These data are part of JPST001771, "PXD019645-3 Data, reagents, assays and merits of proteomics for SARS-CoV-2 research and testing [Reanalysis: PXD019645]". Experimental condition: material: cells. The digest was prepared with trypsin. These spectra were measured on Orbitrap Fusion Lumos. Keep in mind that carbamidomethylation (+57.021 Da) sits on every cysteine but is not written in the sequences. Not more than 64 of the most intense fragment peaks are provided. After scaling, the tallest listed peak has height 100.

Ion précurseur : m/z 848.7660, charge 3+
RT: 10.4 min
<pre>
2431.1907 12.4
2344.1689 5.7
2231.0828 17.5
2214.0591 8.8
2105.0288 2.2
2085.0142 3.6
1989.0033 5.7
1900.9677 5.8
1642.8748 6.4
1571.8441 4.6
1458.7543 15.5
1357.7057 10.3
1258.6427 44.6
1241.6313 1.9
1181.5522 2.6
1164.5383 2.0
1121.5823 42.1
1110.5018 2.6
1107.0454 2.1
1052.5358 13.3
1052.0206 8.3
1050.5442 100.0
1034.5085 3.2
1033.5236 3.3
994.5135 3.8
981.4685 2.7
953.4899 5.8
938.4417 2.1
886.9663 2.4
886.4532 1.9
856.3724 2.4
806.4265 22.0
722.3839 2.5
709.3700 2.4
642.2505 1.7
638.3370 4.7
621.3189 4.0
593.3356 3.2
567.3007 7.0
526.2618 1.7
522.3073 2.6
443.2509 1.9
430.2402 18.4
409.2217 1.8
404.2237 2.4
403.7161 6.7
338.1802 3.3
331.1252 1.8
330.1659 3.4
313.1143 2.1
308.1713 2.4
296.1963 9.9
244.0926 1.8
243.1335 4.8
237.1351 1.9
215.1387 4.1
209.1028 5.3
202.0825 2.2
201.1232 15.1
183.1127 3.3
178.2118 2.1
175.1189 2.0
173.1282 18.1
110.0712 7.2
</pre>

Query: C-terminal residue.
Arginine (R)

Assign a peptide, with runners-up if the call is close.
1. ISIENSEEALTVHAPFPAAHPASR [0.99]

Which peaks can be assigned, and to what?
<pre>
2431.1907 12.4 y23
2344.1689 5.7 y22
2231.0828 17.5 y21
2214.0591 8.8 y21-17
2105.0288 2.2 ?
2085.0142 3.6 y20-17
1989.0033 5.7 ?
1900.9677 5.8 y18
1642.8748 6.4 y16
1571.8441 4.6 y15
1458.7543 15.5 y14
1357.7057 10.3 y13
1258.6427 44.6 y12
1241.6313 1.9 ?
1181.5522 2.6 ?
1164.5383 2.0 ?
1121.5823 42.1 y11
1110.5018 2.6 ?
1107.0454 2.1 y21-18^2+
1052.5358 13.3 ?
1052.0206 8.3 ?
1050.5442 100.0 y10
1034.5085 3.2 ?
1033.5236 3.3 y10-17
994.5135 3.8 y19^2+
981.4685 2.7 ?
953.4899 5.8 y9
938.4417 2.1 ?
886.9663 2.4 ?
886.4532 1.9 ?
856.3724 2.4 ?
806.4265 22.0 y8
722.3839 2.5 ?
709.3700 2.4 y7
642.2505 1.7 ?
638.3370 4.7 y6
621.3189 4.0 ?
593.3356 3.2 ?
567.3007 7.0 y5
526.2618 1.7 ?
522.3073 2.6 ?
443.2509 1.9 b4
430.2402 18.4 y4
409.2217 1.8 int(TVHA)
404.2237 2.4 ?
403.7161 6.7 y8^2+
338.1802 3.3 int(TVH)
331.1252 1.8 int(ENS)
330.1659 3.4 int(SIE)
313.1143 2.1 int(ENS-18)
308.1713 2.4 int(VHA)
296.1963 9.9 b3-18
244.0926 1.8 int(EN)
243.1335 4.8 int(IE)
237.1351 1.9 int(VH)
215.1387 4.1 int(LT)
209.1028 5.3 int(HA)
202.0825 2.2 int(NS)
201.1232 15.1 b2
183.1127 3.3 b2-18
178.2118 2.1 ?
175.1189 2.0 y1
173.1282 18.1 a2
110.0712 7.2 imm H
</pre>